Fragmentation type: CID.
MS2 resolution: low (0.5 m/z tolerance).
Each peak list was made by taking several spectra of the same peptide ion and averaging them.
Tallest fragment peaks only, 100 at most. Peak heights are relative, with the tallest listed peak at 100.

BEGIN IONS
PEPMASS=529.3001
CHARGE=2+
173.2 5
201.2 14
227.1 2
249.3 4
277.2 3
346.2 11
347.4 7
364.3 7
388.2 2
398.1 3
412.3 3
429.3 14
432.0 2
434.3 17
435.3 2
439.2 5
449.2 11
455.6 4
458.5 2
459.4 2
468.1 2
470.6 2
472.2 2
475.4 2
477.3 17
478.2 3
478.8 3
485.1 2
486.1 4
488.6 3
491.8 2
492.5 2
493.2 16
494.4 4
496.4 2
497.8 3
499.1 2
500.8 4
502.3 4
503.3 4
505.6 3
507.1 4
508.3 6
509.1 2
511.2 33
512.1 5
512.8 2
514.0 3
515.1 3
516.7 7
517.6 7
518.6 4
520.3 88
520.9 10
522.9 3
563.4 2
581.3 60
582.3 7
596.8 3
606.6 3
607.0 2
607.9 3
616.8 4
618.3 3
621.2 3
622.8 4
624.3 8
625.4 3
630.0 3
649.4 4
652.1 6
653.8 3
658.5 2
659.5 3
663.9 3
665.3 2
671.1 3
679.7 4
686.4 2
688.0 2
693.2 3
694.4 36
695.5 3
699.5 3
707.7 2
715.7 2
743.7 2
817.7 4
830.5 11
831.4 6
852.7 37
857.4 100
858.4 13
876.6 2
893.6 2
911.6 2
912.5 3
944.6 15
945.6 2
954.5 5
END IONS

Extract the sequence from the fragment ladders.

The precursor's neutral mass is 1056.586 Da, given m/z 529.3001 and charge 2+.

Start at 19.018 (water plus a proton) and follow the y series from the C-terminus:
y ion 434.3: +415.3 = an unresolved gap
y ion 581.3: +147.0 = F
y ion 694.4: +113.1 = L/I
y ion 857.4: +163.0 = Y
y ion 944.6: +87.2 = S
Mass difference, last y ion to MH+: 113.0 = L/I

b series, N-terminal end first, starting from the mass of a proton (1.007):
b2 201.2: +200.2 = maybe A + E, or C + P, or L/I + S, or T + V; order not shown
b3 364.3: +163.1 = Y
b4 477.3: +113.0 = L/I
b5 624.3: +147.0 = F
b ion 911.6: +287.3 = maybe M + R, or T + W; order not shown
MH+ minus water minus the last b ion: 128.0 = K/Q

Partial sequence: LSYLF[287.3](K/Q). Each L may be isoleucine.

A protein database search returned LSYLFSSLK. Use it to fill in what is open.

The gap of 287.3 is SSL, calculated 287.148.
Its calculated mass is 1056.586 Da, and the precursor gives 1056.586.

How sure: 99%
Peak annotations: 173.2 is a2+, 201.2 is b2+, 346.2 is b3-H2O+, 364.3 is b3+, 429.3 is y7++, 434.3 is y4+, 435.3 is y4+ 13C, 477.3 is b4+, 478.2 is b4+ 13C, 520.3 is precursor-H2O++, 581.3 is y5+, 582.3 is y5+ 13C, 624.3 is b5+, 625.4 is b5+ 13C, 694.4 is y6+, 695.5 is y6+ 13C, 857.4 is y7+, 858.4 is y7+ 13C, 893.6 is b8-H2O+, 911.6 is b8+, 944.6 is y8+, 945.6 is y8+ 13C